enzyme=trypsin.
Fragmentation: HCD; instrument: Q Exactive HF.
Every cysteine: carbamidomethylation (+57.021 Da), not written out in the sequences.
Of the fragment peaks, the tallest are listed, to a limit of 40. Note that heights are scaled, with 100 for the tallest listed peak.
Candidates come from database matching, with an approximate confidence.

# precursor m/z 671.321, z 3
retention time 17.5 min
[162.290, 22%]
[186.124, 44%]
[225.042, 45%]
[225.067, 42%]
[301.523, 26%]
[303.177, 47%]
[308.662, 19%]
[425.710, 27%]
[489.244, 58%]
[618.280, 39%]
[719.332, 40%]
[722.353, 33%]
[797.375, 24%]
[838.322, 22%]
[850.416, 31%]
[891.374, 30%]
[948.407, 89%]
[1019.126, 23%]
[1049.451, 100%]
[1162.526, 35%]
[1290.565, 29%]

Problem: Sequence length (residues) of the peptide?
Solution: Length: 19 residues.

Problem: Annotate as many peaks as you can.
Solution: 303.18: y2+ +QR, 489.24: y4+ +GE, 618.28: y5+ +E, 719.33: y6+ +T, 891.37: y8+ +GD, 948.41: y9+ +G, 1049.45: y10+ +T, 1162.53: y11+ +L, 186.12: b2+ +GK, 722.35: b7+, 850.42: b8+ +Q, 425.71: b8++

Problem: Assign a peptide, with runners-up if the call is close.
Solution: GKAQEHAQLTGGDTEGEQR, probability 99%

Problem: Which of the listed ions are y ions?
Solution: y2, y4, y5, y6, y8, y9, y10 and y11.

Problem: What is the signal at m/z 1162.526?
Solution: m/z 1162.526: y11+, the last 11 residues (LTGGDTEGEQR), charge 1+.

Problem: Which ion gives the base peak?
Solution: m/z 1049.451 is y10+: the last 10 residues (TGGDTEGEQR), charge 1+.

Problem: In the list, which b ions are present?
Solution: b2, b7 and b8.